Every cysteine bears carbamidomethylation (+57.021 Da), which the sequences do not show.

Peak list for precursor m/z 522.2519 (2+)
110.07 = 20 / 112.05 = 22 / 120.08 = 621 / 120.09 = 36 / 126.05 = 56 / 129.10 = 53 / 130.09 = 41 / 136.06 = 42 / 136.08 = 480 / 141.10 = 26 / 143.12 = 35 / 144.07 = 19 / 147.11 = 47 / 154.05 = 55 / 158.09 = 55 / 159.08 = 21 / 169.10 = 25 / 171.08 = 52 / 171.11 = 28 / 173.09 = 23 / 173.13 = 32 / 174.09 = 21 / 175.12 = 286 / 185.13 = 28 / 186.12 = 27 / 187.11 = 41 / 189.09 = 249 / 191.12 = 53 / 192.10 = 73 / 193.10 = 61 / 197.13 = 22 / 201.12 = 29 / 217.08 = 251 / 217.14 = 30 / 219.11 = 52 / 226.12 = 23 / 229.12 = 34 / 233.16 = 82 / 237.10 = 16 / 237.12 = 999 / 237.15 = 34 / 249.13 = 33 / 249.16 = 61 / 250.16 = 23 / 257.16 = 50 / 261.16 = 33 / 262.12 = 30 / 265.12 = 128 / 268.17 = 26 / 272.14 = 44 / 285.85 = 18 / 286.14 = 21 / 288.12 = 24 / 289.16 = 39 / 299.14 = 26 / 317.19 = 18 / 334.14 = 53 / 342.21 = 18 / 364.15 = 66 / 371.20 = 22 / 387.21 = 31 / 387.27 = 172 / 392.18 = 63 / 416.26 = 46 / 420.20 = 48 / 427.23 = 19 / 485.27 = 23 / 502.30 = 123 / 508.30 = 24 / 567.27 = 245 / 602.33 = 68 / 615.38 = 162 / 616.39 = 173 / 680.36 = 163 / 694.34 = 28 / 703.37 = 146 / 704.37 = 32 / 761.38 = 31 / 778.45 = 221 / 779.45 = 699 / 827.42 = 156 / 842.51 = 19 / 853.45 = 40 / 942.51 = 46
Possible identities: {"SEFLFMNR": "secure"}
PTMs: none
Chemical formula: C47H70N12O13S
Monoisotopic mass: 1042.4906 Da
Precursor mass error: -1.3 ppm
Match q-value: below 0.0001
Species: Cupriavidus metallidurans
Observed mass: 1042.489 Da
What each peak is: y1 at 175.12 | y2 at 289.16 | y3 at 420.20 | y4 at 567.27 | y5 at 680.36 | y6 at 827.42 | b2 at 217.08 | b3 at 364.15 | y1-NH3 at 158.09 | y2-NH3 at 272.14 | a2 at 189.09 | immonium F at 120.08
Probable co-eluting peptide: TYYLDLVR [z=2] - b2 at 265.12 | y3 at 387.27 | y4 at 502.30 | y5 at 615.38 | y6 at 778.45

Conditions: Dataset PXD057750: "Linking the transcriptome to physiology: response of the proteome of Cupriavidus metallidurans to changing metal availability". Taxon: Cupriavidus metallidurans CH34. Experimental condition: medium: Tris-buffered mineral salt medium with sodium gluconate. Enzyme used for proteolysis: trypsin. The spectra come from Orbitrap Exploris 480, and fragmentation was by HCD.